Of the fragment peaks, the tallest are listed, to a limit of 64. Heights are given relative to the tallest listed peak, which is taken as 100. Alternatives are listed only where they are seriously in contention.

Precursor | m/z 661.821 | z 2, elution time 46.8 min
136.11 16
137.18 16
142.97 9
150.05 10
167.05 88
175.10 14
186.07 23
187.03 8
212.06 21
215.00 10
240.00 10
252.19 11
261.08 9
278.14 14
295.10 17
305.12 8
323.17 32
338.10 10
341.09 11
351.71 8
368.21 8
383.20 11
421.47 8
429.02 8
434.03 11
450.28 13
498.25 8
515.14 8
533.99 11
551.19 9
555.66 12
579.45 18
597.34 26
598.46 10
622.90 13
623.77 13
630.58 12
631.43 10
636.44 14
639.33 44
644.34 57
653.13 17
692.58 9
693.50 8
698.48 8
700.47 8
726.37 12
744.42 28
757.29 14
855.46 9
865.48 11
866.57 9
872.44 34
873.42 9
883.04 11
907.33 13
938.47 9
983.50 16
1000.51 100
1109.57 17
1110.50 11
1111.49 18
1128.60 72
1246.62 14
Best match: (cam)-HQQQFFQFR [65%]; else H(cam)QQQFFQFR [25%]
Protein match: Beta-galactosidase (lacZ, P00722)
Residues: 623-631
Organism: Escherichia coli
Ions assigned under the best match: 1000.51 y7 | 167.05 a1 | 1128.60 y8 | 872.44 y6 | 323.17 b2 | 744.42 y5 | 597.34 y4 | 653.13 precursor-H2O^2 | 295.10 a2 | 983.50 b7-H2O or y7-NH3 | 175.10 y1 | 450.28 y3 | 726.37 b5 | 598.46 y4 M+1 | 855.46 b6-H2O or y6-NH3 | 305.12 b2-H2O | 698.48 a5

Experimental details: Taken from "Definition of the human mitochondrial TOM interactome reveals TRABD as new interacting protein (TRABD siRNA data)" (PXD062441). The sample was obtained from Homo sapiens. Sample conditions: strain: HEK293 Flp-In T-REx; material: whole cell lysate; medium: SILAC DMEM high glucose with 10% dialyzed FBS; time: 72 h after siRNA transfection; silac mix: TRABD siRNA versus non-targeting siRNA. Proteins were cut into peptides with trypsin. Measured on Orbitrap Ascend (HCD). Fragments were measured at unit resolution, so match them within 0.5 m/z.